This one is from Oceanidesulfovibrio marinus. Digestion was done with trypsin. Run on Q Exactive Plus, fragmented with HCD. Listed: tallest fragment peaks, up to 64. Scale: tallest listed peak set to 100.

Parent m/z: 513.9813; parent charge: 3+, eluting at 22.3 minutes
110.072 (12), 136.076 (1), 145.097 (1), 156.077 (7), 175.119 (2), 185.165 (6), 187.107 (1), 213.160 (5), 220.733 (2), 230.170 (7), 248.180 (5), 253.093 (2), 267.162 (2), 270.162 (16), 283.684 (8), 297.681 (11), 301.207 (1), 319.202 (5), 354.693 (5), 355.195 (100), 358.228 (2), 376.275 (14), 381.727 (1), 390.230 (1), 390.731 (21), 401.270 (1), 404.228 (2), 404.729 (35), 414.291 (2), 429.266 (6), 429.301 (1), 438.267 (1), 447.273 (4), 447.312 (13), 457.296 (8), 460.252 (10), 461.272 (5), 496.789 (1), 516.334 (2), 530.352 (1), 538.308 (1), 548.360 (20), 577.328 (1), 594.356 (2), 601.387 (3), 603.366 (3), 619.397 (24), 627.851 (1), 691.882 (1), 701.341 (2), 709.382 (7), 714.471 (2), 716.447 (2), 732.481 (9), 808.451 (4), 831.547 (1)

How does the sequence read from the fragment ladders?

The precursor has m/z 513.9813 and charge 3+, which gives a neutral mass of 1538.922 Da.

y series read C-terminus first; origin at water plus a proton (19.018):
y1 376.275: +357.257 = K(+229.16)
y2 447.312: +71.037 = A
y3 548.360: +101.048 = T
y4 619.397: +71.037 = A
y5 732.481: +113.084 = L/I
y6 831.547: +99.066 = V
What is left from the last y ion to MH+: 708.38 = a gap that this step does not resolve

The b ladder begins at 1.007 (a proton) and is read from the N-terminus:
b1 358.228: +357.221 = Q with the terminal +229.16
b2 457.296: +99.068 = V
b3 594.356: +137.060 = H
b4 709.382: +115.026 = D
b5 808.451: +99.069 = V

The sequence assigned to this spectrum is [+229.1629]-QVHDVIATAK[+229.1629], and its computed mass is 1538.919 Da. These steps cannot tell L from I.

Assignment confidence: 99%
Fragment annotation: 355.195 b(4)++ | 404.729 b(5)++ | 619.397 y(4) | 548.360 y(3) | 376.275 y(1) | 447.312 y(2) | 110.072 imm H | 297.681 b(3)++ | 732.481 y(5) | 457.296 b(2) | 230.170 intact tag | 709.382 b(4) | 185.165 int. VI-CO | 461.272 b(6)++ | 213.160 int. VI | 808.451 b(5) | 601.387 y(4)-H2O | 358.228 b(1) | 253.093 int. HD | 594.356 b(3) | 714.471 y(5)-H2O | 496.789 b(7)++ | 577.328 b(3)-NH3 | 831.547 y(6) | 538.308 b(8)-H2O++ | 530.352 y(3)-H2O | 429.301 a(2)